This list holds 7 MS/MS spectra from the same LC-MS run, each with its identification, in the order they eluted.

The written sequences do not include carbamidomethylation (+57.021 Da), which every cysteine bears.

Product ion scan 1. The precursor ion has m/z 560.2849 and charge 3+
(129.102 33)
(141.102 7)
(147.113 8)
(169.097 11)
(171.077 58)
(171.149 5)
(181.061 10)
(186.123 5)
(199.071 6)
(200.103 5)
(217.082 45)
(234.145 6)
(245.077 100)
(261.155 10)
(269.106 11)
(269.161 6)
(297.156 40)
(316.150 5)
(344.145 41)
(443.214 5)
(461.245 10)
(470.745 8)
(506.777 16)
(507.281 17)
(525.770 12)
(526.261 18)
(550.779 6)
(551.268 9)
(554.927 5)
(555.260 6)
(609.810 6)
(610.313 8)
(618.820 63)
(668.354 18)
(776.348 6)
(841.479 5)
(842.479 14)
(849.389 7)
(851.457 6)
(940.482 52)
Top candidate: DEVVPAQPTSEHKGGK
Estimated confidence: 0.90
Lower-ranked matches: none close
Fragment ions:
(129.102 33) [y1-H2O]
(141.102 7) [int(PA-CO)]
(147.113 8) [y1]
(169.097 11) [int(PA)]
(171.077 58) [unknown]
(171.149 5) [unknown]
(181.061 10) [unknown]
(186.123 5) [y2-H2O]
(199.071 6) [unknown]
(200.103 5) [int(AQ)]
(217.082 45) [a2]
(234.145 6) [unknown]
(245.077 100) [b2]
(261.155 10) [y3]
(269.106 11) [unknown]
(269.161 6) [unknown]
(297.156 40) [int(PAQ)]
(316.150 5) [a3]
(344.145 41) [b3]
(443.214 5) [b4]
(461.245 10) [unknown]
(470.745 8) [y9++]
(506.777 16) [unknown]
(507.281 17) [unknown]
(525.770 12) [y10-H2O++]
(526.261 18) [y10-NH3++]
(550.779 6) [unknown]
(551.268 9) [unknown]
(554.927 5) [unknown]
(555.260 6) [unknown]
(609.810 6) [y12-H2O++]
(610.313 8) [y12-H2O++ 13C]
(618.820 63) [y12++]
(668.354 18) [y13++]
(776.348 6) [unknown]
(841.479 5) [unknown]
(842.479 14) [unknown]
(849.389 7) [unknown]
(851.457 6) [unknown]
(940.482 52) [y9]

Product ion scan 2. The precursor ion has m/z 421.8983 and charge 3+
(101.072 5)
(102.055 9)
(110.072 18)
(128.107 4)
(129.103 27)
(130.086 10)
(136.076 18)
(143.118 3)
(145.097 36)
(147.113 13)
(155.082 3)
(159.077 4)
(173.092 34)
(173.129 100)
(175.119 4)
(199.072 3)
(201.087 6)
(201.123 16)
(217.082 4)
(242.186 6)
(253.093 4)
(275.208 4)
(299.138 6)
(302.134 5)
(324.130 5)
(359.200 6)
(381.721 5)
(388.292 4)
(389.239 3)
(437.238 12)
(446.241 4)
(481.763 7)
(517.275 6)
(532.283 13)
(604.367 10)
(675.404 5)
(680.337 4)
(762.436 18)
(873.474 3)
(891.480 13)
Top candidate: SLTAESASELKK
Estimated confidence: 0.99
Lower-ranked matches: none close
Fragment ions:
(101.072 5) [unknown]
(102.055 9) [imm. E]
(110.072 18) [unknown]
(128.107 4) [unknown]
(129.103 27) [y1-H2O]
(130.086 10) [y1-NH3]
(136.076 18) [unknown]
(143.118 3) [unknown]
(145.097 36) [int(TA-CO)]
(147.113 13) [y1]
(155.082 3) [int(TA-H2O)]
(159.077 4) [int(SA)]
(173.092 34) [int(TA)]
(173.129 100) [a2]
(175.119 4) [unknown]
(199.072 3) [int(ES-H2O)]
(201.087 6) [int(AE)]
(201.123 16) [b2]
(217.082 4) [int(ES)]
(242.186 6) [int(LK)]
(253.093 4) [unknown]
(275.208 4) [y2]
(299.138 6) [unknown]
(302.134 5) [int(TAE)]
(324.130 5) [unknown]
(359.200 6) [unknown]
(381.721 5) [y7++]
(388.292 4) [y3]
(389.239 3) [unknown]
(437.238 12) [y8-H2O++]
(446.241 4) [y8++]
(481.763 7) [y9++]
(517.275 6) [unknown]
(532.283 13) [y10++]
(604.367 10) [y5]
(675.404 5) [y6]
(680.337 4) [unknown]
(762.436 18) [y7]
(873.474 3) [y8-H2O]
(891.480 13) [y8]

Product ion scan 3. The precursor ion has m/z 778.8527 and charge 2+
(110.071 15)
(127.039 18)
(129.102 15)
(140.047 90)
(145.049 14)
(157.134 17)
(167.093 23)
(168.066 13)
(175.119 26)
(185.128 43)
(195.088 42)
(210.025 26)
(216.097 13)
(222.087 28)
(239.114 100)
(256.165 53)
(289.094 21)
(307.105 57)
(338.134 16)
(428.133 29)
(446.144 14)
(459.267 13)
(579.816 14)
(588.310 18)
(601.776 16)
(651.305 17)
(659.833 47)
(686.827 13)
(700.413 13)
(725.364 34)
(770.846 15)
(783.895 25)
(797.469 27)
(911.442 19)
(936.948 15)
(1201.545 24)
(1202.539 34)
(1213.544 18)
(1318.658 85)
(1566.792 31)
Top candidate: SGAQGNMWHEANVR
Estimated confidence: 0.90
Lower-ranked matches: none close
Fragment ions:
(110.071 15) [imm. H]
(127.039 18) [unknown]
(129.102 15) [unknown]
(140.047 90) [unknown]
(145.049 14) [unknown]
(157.134 17) [unknown]
(167.093 23) [unknown]
(168.066 13) [unknown]
(175.119 26) [y1]
(185.128 43) [unknown]
(195.088 42) [unknown]
(210.025 26) [unknown]
(216.097 13) [b3]
(222.087 28) [unknown]
(239.114 100) [unknown]
(256.165 53) [unknown]
(289.094 21) [unknown]
(307.105 57) [unknown]
(338.134 16) [unknown]
(428.133 29) [unknown]
(446.144 14) [unknown]
(459.267 13) [y4]
(579.816 14) [unknown]
(588.310 18) [y5]
(601.776 16) [unknown]
(651.305 17) [unknown]
(659.833 47) [unknown]
(686.827 13) [unknown]
(700.413 13) [unknown]
(725.364 34) [y6]
(770.846 15) [unknown]
(783.895 25) [unknown]
(797.469 27) [unknown]
(911.442 19) [y7]
(936.948 15) [unknown]
(1201.545 24) [unknown]
(1202.539 34) [unknown]
(1213.544 18) [y10]
(1318.658 85) [unknown]
(1566.792 31) [unknown]

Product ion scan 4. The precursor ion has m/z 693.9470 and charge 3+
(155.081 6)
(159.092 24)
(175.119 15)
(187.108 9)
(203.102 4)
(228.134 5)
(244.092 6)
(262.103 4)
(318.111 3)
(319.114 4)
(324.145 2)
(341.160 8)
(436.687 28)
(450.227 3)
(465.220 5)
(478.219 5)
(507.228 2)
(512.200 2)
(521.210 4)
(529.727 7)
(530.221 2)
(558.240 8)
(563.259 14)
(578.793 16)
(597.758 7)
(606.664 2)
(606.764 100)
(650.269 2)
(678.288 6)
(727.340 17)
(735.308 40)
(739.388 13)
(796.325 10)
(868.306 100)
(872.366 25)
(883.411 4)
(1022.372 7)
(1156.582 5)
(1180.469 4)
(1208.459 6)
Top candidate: FRCECDPGWHGDLCDR
Estimated confidence: 0.99
Lower-ranked matches: none close
Fragment ions:
(155.081 6) [int(PG)]
(159.092 24) [imm. W]
(175.119 15) [y1]
(187.108 9) [unknown]
(203.102 4) [unknown]
(228.134 5) [unknown]
(244.092 6) [unknown]
(262.103 4) [unknown]
(318.111 3) [unknown]
(319.114 4) [unknown]
(324.145 2) [int(WH)]
(341.160 8) [int(PGW)]
(436.687 28) [y7++]
(450.227 3) [unknown]
(465.220 5) [unknown]
(478.219 5) [int(PGWH)]
(507.228 2) [unknown]
(512.200 2) [unknown]
(521.210 4) [y8-NH3++]
(529.727 7) [y8++]
(530.221 2) [unknown]
(558.240 8) [y9++]
(563.259 14) [y4]
(578.793 16) [unknown]
(597.758 7) [y10-H2O++]
(606.664 2) [unknown]
(606.764 100) [y10++]
(650.269 2) [int(PGWHGD)]
(678.288 6) [y5]
(727.340 17) [unknown]
(735.308 40) [y6]
(739.388 13) [unknown]
(796.325 10) [unknown]
(868.306 100) [b6]
(872.366 25) [y7]
(883.411 4) [unknown]
(1022.372 7) [unknown]
(1156.582 5) [unknown]
(1180.469 4) [a9]
(1208.459 6) [b9]

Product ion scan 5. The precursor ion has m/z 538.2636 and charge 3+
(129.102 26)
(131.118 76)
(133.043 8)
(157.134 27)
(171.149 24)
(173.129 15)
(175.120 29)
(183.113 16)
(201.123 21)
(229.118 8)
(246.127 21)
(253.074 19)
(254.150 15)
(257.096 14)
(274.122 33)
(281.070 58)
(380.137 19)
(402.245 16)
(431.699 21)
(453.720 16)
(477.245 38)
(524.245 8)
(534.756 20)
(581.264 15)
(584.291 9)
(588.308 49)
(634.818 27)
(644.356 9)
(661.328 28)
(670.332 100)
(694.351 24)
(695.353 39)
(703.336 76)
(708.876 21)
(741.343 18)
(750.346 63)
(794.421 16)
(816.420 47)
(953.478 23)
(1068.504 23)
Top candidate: LCATVDHIDGEVQR
Estimated confidence: 0.99
Lower-ranked matches: none close
Fragment ions:
(129.102 26) [unknown]
(131.118 76) [unknown]
(133.043 8) [imm. C(cam)]
(157.134 27) [unknown]
(171.149 24) [unknown]
(173.129 15) [int(TV-CO)]
(175.120 29) [y1]
(183.113 16) [int(TV-H2O)]
(201.123 21) [int(TV)]
(229.118 8) [int(ID)]
(246.127 21) [a2]
(253.074 19) [unknown]
(254.150 15) [unknown]
(257.096 14) [unknown]
(274.122 33) [b2]
(281.070 58) [unknown]
(380.137 19) [unknown]
(402.245 16) [y3]
(431.699 21) [unknown]
(453.720 16) [unknown]
(477.245 38) [y8++]
(524.245 8) [unknown]
(534.756 20) [y9++]
(581.264 15) [unknown]
(584.291 9) [y10++]
(588.308 49) [y5]
(634.818 27) [y11++]
(644.356 9) [unknown]
(661.328 28) [y12-H2O++]
(670.332 100) [y12++]
(694.351 24) [unknown]
(695.353 39) [unknown]
(703.336 76) [y6]
(708.876 21) [unknown]
(741.343 18) [y13-H2O++]
(750.346 63) [y13++]
(794.421 16) [unknown]
(816.420 47) [y7]
(953.478 23) [y8]
(1068.504 23) [y9]

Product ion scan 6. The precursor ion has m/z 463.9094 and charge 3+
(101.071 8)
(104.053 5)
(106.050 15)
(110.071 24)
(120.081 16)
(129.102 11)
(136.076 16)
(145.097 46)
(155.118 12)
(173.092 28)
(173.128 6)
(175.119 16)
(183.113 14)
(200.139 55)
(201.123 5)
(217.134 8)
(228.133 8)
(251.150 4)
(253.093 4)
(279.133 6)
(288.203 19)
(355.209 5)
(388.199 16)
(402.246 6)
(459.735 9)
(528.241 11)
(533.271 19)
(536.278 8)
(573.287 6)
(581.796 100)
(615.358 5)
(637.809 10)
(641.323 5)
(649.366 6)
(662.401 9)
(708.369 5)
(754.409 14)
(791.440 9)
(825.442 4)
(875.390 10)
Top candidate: NLPFSEREEIR
Estimated confidence: 0.99
Lower-ranked matches: none close
Fragment ions:
(101.071 8) [unknown]
(104.053 5) [unknown]
(106.050 15) [unknown]
(110.071 24) [unknown]
(120.081 16) [imm. F]
(129.102 11) [unknown]
(136.076 16) [unknown]
(145.097 46) [unknown]
(155.118 12) [unknown]
(173.092 28) [unknown]
(173.128 6) [unknown]
(175.119 16) [y1]
(183.113 14) [unknown]
(200.139 55) [a2]
(201.123 5) [unknown]
(217.134 8) [unknown]
(228.133 8) [b2]
(251.150 4) [unknown]
(253.093 4) [unknown]
(279.133 6) [unknown]
(288.203 19) [y2]
(355.209 5) [unknown]
(388.199 16) [y9+++]
(402.246 6) [unknown]
(459.735 9) [y7++]
(528.241 11) [unknown]
(533.271 19) [y8++]
(536.278 8) [unknown]
(573.287 6) [y9-NH3++]
(581.796 100) [y9++]
(615.358 5) [unknown]
(637.809 10) [unknown]
(641.323 5) [unknown]
(649.366 6) [unknown]
(662.401 9) [unknown]
(708.369 5) [unknown]
(754.409 14) [unknown]
(791.440 9) [unknown]
(825.442 4) [unknown]
(875.390 10) [unknown]

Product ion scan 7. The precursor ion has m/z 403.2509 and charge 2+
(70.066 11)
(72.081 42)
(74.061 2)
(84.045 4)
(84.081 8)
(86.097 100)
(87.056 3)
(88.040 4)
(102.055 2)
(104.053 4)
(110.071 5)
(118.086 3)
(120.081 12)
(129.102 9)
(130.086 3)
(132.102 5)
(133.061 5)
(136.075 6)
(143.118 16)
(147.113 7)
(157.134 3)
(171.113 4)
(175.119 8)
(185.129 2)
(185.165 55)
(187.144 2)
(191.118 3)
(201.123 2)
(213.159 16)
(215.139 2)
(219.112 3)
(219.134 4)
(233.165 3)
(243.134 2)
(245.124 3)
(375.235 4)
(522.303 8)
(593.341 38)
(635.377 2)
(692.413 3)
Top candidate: LVAFISR
Estimated confidence: 0.99
Lower-ranked matches: none close
Fragment ions:
(70.066 11) [unknown]
(72.081 42) [imm. V]
(74.061 2) [unknown]
(84.045 4) [unknown]
(84.081 8) [unknown]
(86.097 100) [imm. L/I]
(87.056 3) [unknown]
(88.040 4) [unknown]
(102.055 2) [unknown]
(104.053 4) [unknown]
(110.071 5) [unknown]
(118.086 3) [unknown]
(120.081 12) [imm. F]
(129.102 9) [unknown]
(130.086 3) [unknown]
(132.102 5) [unknown]
(133.061 5) [unknown]
(136.075 6) [unknown]
(143.118 16) [int(VA-CO)]
(147.113 7) [unknown]
(157.134 3) [unknown]
(171.113 4) [int(VA)]
(175.119 8) [y1]
(185.129 2) [unknown]
(185.165 55) [a2]
(187.144 2) [unknown]
(191.118 3) [int(AF-CO)]
(201.123 2) [int(IS)]
(213.159 16) [b2]
(215.139 2) [unknown]
(219.112 3) [int(AF)]
(219.134 4) [unknown]
(233.165 3) [unknown]
(243.134 2) [unknown]
(245.124 3) [y2-NH3]
(375.235 4) [y3]
(522.303 8) [y4]
(593.341 38) [y5]
(635.377 2) [unknown]
(692.413 3) [y6]

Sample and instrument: The specimen is from Nematostella vectensis. Peptides were generated by digestion with trypsin. Setup: Q Exactive, HCD.